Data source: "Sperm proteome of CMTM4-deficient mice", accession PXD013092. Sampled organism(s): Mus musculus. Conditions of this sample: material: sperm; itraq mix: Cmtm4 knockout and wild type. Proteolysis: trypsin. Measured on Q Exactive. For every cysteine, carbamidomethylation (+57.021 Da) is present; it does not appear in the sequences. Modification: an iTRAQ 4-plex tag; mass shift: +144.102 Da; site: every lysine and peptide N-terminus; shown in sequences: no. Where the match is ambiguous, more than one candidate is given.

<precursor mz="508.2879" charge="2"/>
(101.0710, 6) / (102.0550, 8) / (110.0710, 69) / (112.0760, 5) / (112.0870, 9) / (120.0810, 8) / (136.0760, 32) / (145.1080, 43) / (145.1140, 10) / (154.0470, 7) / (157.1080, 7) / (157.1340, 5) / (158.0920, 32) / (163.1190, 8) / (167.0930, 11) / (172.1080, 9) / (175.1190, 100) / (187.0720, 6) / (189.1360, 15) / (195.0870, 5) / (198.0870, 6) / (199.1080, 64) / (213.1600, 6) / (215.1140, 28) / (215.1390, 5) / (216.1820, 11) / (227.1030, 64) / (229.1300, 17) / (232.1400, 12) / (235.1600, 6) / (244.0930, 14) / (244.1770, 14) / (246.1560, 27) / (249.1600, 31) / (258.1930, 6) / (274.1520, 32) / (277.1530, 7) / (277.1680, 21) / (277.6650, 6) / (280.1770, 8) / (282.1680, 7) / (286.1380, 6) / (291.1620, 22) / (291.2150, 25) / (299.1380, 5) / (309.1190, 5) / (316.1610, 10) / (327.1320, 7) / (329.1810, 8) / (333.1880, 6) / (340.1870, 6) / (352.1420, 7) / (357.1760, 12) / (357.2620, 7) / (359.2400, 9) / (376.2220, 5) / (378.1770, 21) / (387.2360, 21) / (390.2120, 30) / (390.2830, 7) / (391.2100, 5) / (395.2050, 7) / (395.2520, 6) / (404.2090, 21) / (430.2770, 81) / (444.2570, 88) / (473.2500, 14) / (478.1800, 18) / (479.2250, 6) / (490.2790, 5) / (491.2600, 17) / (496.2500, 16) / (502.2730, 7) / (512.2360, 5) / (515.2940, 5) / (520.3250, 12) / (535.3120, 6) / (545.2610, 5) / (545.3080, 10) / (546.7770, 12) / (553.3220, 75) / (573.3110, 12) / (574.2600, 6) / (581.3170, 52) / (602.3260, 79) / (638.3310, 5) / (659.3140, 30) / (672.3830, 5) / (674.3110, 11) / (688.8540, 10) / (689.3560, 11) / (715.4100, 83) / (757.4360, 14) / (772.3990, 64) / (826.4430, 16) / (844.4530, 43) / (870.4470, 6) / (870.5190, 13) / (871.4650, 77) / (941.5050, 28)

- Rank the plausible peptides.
  VLYYTGR (confidence 99%)

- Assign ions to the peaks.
  y1: 175.1190
y2: 232.1400
y3: 333.1880
y4: 496.2500
y5: 659.3140
y6: 772.3990
b1: 244.1770
b2: 357.2620
b3: 520.3250
y1-H2O: 157.1080
y1-NH3: 158.0920
y2-NH3: 215.1140
y3-NH3: 316.1610
y4-NH3: 479.2250
a1: 216.1820
Imm-R-NH3: 112.0870
Imm-Y: 136.0760
cleaved tag: 145.1080

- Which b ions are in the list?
  b1, b2 and b3.

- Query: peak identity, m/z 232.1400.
  At m/z 232.1400 the ion is y2, which denotes the last 2 residues (GR), charge 1+.

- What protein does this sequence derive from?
  Elongation factor G, mitochondrial (Gfm1, Q8K0D5), residues 67 to 73.